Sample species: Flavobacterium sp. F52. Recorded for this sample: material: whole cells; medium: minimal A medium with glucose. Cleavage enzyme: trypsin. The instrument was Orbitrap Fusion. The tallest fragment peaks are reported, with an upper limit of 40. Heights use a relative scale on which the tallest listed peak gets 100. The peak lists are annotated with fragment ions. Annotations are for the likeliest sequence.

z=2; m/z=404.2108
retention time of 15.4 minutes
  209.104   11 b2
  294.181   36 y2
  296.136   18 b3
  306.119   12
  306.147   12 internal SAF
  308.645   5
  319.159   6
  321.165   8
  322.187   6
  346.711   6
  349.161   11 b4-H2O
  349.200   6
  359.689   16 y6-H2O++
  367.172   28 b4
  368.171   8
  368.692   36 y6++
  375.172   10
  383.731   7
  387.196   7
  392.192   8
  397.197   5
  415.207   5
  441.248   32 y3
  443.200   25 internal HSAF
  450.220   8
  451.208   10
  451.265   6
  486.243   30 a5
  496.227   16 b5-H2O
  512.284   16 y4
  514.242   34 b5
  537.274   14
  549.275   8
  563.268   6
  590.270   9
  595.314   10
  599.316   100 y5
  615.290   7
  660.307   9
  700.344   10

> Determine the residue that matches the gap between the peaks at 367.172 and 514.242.
A gap of 147.070 fits phenylalanine (F), residue mass 147.068.

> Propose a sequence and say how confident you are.
AHSAFFK
Est. probability: 99%

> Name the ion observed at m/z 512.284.
The peak at m/z 512.284 is assigned to y4, which represents the last 4 residues (AFFK), charge 1+.